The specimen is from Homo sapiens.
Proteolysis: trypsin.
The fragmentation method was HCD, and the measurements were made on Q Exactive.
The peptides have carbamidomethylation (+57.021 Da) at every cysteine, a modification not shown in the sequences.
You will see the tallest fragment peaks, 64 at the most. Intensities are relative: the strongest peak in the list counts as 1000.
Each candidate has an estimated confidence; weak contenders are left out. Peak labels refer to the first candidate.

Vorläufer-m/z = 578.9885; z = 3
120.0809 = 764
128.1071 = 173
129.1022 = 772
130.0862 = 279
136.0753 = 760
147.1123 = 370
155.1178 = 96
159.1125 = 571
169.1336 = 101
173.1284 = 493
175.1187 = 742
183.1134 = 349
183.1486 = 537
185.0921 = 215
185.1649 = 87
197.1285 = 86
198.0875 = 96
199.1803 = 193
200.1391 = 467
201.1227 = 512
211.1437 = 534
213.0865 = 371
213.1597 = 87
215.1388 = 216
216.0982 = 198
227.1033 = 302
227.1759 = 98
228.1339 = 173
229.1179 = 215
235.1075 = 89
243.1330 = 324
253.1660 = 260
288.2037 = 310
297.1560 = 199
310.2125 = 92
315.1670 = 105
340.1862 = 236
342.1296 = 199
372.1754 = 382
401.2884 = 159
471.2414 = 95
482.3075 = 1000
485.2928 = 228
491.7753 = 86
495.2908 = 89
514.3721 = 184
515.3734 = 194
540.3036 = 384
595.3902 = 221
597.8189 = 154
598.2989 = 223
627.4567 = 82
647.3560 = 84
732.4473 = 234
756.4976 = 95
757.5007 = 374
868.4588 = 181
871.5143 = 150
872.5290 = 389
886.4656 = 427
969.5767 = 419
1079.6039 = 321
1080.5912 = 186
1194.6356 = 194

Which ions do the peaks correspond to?
y1 +R 175.1187
y2 +L 288.2037
y4 +PP 482.3075
y5 +I 595.3902
y6 +H 732.4473
y8++ +SY 491.7753
y9 +P 1079.6039
y9++ 540.3036
y10 +D 1194.6356
y10++ 597.8189
b2 +VT 201.1227
b3 +N 315.1670
b2-H2O 183.1134
b3-H2O 297.1560
a2 173.1284
int(PSYHI) 598.2989
imm. Y 136.0753

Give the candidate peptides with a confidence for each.
VTNILDPSYHIPPLR (confidence 99%)